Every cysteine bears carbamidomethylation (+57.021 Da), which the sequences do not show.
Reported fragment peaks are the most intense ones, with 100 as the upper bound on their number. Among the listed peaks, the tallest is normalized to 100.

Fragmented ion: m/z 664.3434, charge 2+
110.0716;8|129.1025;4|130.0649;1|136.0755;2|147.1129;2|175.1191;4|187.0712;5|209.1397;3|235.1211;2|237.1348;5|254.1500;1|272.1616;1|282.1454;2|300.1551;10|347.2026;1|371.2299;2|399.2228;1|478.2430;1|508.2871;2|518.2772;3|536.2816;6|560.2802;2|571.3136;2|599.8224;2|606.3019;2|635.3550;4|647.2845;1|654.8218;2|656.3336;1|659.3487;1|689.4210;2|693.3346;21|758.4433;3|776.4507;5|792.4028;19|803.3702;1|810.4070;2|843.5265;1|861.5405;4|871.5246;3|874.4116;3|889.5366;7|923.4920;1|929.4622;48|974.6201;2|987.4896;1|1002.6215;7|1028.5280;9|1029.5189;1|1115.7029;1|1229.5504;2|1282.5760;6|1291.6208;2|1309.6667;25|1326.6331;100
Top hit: EGLVHVSQMATR
Confidence: confident
PTMs: none | Formula: C55H94N18O18S | Cleavages seen: 10 of 11 | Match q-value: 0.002 | Precursor neutral mass: 1326.672 Da | Residues whose order the peaks leave open: A10-T11
Fragment annotation:
- 110.0716: imm(H)
- 175.1191: y1
- 187.0712: b2
- 209.1397: internal VH-CO
- 237.1348: internal VH
- 272.1616: a3
- 282.1454: b3-H2O
- 300.1551: b3
- 347.2026: y3
- 371.2299: a4
- 399.2228: b4
- 478.2430: y4
- 508.2871: a5
- 518.2772: b5-H2O
- 536.2816: b5
- 571.3136: y10++
- 599.8224: y11++
- 606.3019: y5
- 635.3550: b6
- 693.3346: y6
- 792.4028: y7
- 929.4622: y8
- 1028.5280: y9

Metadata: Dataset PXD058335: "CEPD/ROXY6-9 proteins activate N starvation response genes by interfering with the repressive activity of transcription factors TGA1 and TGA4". The sample comes from Arabidopsis thaliana. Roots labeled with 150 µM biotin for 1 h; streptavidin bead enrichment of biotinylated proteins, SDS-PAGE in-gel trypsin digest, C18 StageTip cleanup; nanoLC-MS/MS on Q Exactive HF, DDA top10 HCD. The peptides result from digestion with trypsin. Spectra from Q Exactive HF. Charge deconvolution was applied to those fragments whose charge was readable.